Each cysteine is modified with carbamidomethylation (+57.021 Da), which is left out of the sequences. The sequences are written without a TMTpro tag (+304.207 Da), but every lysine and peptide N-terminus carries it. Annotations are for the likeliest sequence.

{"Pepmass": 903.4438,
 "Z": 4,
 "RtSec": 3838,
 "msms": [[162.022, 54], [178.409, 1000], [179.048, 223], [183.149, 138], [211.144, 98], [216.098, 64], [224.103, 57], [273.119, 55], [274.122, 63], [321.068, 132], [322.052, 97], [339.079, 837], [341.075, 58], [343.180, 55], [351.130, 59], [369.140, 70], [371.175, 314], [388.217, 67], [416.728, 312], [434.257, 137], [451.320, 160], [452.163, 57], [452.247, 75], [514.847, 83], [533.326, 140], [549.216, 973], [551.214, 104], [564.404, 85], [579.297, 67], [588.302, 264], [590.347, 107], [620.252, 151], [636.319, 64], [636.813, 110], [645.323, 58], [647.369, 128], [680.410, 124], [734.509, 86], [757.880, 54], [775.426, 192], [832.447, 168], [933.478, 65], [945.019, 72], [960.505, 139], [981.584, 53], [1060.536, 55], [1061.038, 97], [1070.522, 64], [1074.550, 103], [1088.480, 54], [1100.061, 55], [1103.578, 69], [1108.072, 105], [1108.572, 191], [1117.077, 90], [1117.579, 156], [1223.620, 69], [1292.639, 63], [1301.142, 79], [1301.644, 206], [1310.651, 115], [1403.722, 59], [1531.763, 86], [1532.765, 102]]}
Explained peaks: 179.048 = y1 +C, 339.079 = y2 +C, 452.163 = y3 +L, 549.216 = y4 +P, 620.252 = y5 +A, 434.257 = b1 +E, 533.326 = b2 +V, 590.347 = b3 +G, 647.369 = b4 +G, 775.426 = b5 +Q, 832.447 = b6 +G, 960.505 = b8 +AG, 1074.550 = b9 +N, 1531.763 = b14, 1060.536 = b20^2+, 1117.077 = b21^2+ +L, 321.068 = y2-H2O, 1108.072 = b21-H2O^2+, 1108.572 = b21-NH3^2+, 1301.142 = b25-H2O^2+, 1301.644 = b25-NH3^2+, 183.149 = LP-CO internal, 211.144 = LP internal, 216.098 = NT internal, 273.119 = GNT internal, 274.122 = LC internal, 371.175 = PLC internal, 1061.038 = b20^2+ 13C, 1117.579 = b21^2+ 13C, 1532.765 = b14 13C
Top hit: EVGGQGAGNTGGLEPVHPASLPDSSLATSAPLCC [90%]
PTMs: only the fixed ones | Chemical formula: C145[13C]7H245N41[15N]2O54S2 | Calculated mass: 3609.7364 Da | Intensity explained: 58% | Protein match: Interferon regulatory factor 2-binding protein 2 (IRF2BP2, Q7Z5L9) | Residues: 473-506 | Specificity: one end was not made by the enzyme | Residues whose order the peaks leave open: A7-G8, T10-E14, P15-S20, P22-S29

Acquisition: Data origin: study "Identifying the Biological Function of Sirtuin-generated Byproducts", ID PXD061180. The specimen is from Homo sapiens. Sample details: strain: HCT116; material: cell lysate; extract: soluble fraction after 48-58 °C heat gradient; multiplexed treatments: water control, O-acetyl-ADP-ribose, ADP-ribose, nicotinamide, NAD, AMP (1 mM each). Digestion enzyme: trypsin. The instrument in this experiment was Orbitrap Fusion Lumos; ions were fragmented by HCD.